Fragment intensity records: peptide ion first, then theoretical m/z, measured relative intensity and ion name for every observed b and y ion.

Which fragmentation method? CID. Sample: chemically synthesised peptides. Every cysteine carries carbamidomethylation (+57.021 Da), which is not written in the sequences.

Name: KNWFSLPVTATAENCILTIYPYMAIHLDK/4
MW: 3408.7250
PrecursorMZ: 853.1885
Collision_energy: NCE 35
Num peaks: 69
375.224 2 y3
414.226 1 y7++
429.224 1 b3
437.235 4 b7++
455.241 3 y11+++
486.769 1 b8++
495.758 4 y8++
512.283 3 y4
526.618 2 y13+++
537.293 4 b9++
544.284 7 y9++
564.313 9 y14+++
572.811 3 b10++
576.293 6 b4
617.656 2 y15+++
623.335 7 b11++
625.367 15 y5
655.671 2 y16+++
658.854 6 b12++
663.325 5 b5
682.358 4 y11++
696.404 5 y6
698.685 4 y17+++
722.364 16 y18+++
723.375 11 b13++
732.881 7 y12++
756.046 15 y19+++
776.409 26 b6
779.725 10 y20+++
780.396 9 b14++
789.423 10 y13++
813.408 9 y21+++
827.444 4 y7
845.965 2 y14++
873.462 5 b7
878.782 5 y23+++
916.954 5 b16++
925.981 22 y15++
945.487 3 y25+++
972.530 14 b8
973.496 10 b17++
983.002 53 y16++
990.508 4 y8
1012.510 3 b26+++
1024.020 2 b18++
1047.524 100 y17++
1050.205 5 b27+++
1056.536 3 y27+++
1073.578 11 b9
1080.562 3 b19++
1083.042 46 y18++
1087.560 22 y9
1088.547 25 b28+++
1094.551 3 y28+++
1133.566 49 y19++
1144.615 7 b10
1162.093 2 b20++
1169.084 14 y20++
1210.620 9 b21++
1219.608 13 y21++
1245.663 3 b11
1250.624 17 y10
1269.143 1 y22++
1292.151 1 b22++
1316.700 1 b12
1317.669 3 y23++
1363.708 2 y11
1445.742 2 b13
1464.755 2 y12

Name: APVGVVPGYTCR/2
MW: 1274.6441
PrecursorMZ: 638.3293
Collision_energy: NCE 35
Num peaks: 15
268.166 3 b3
325.187 5 b4
424.255 18 b5
436.197 2 y3
523.324 45 b6
554.284 1 y10++
602.811 9 y11++
620.377 2 b7
656.282 3 y5
753.335 100 y6
840.461 2 b9
852.403 37 y7
951.472 5 y8
1008.493 17 y9
1107.562 5 y10

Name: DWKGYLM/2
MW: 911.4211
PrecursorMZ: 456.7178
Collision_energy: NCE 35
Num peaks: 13
150.058 31 y1
263.142 17 y2
302.114 20 b2
325.650 1 b5++
382.192 14 b6++
399.204 4 y6++
426.206 2 y3
430.208 4 b3
483.227 4 y4
487.230 1 b4
611.322 39 y5
650.293 17 b5
763.377 100 b6

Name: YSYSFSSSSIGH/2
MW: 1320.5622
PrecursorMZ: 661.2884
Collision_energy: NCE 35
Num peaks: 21
213.098 11 y2
251.103 29 b2
326.182 7 y3
413.214 24 y4
414.166 22 b3
454.709 3 y9++
500.246 31 y5
501.198 26 b4
536.241 65 y10++
587.278 58 y6
648.266 21 b5
674.310 100 y7
735.298 20 b6
821.379 57 y8
822.330 32 b7
908.411 70 y9
909.362 35 b8
996.395 4 b9
1071.474 72 y10
1109.479 3 b10
1166.500 2 b11

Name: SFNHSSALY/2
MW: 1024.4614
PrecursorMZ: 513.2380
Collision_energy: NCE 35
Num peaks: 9
182.081 39 y1
295.165 12 y2
366.202 2 y3
422.701 16 b8++
486.210 3 b4
660.274 3 b6
731.311 20 b7
791.368 3 y7
844.395 100 b8

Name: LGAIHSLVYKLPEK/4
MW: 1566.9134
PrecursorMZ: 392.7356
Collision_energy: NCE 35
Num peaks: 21
147.113 2 y1
171.113 2 b2
243.650 3 y4++
246.650 1 b5++
307.697 2 y5++
355.234 2 b4
361.550 1 b10+++
373.208 7 y3
405.236 2 y10+++
438.763 1 y7++
442.931 3 y11+++
466.610 18 y12+++
474.610 3 b13+++
486.292 100 y4
495.305 2 y8++
538.821 5 y9++
541.821 3 b10++
598.364 2 b11++
607.351 4 y10++
614.387 3 y5
663.893 2 y11++

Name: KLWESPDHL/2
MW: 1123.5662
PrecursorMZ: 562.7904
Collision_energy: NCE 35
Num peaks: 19
242.186 13 b2
269.161 18 y2
349.161 1 y6++
371.200 1 b6++
384.188 2 y3
428.266 10 b3
442.201 3 y7++
481.241 57 y4
497.243 100 b8++
498.743 5 y8++
557.308 1 b4
568.273 18 y5
644.340 8 b5
697.315 15 y6
741.393 1 b6
856.420 38 b7
883.394 66 y7
993.479 3 b8
996.479 39 y8

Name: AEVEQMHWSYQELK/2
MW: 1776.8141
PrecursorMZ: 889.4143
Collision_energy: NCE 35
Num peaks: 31
260.197 4 y2
300.155 5 b3
389.239 6 y3
429.198 4 b4
517.298 9 y4
545.769 2 y8++
557.257 5 b5
631.269 2 b10++
675.319 12 y10++
680.361 18 y5
688.297 15 b6
695.298 7 b11++
739.840 24 y11++
759.820 17 b12++
767.393 64 y6
789.375 96 y12++
816.362 5 b13++
825.356 56 b7
853.896 6 y13++
953.473 87 y7
1011.435 42 b8
1090.532 100 y8
1098.467 21 b9
1221.572 40 y9
1261.531 16 b10
1349.631 15 y10
1389.589 17 b11
1478.673 9 y11
1518.632 42 b12
1577.742 2 y12
1631.716 19 b13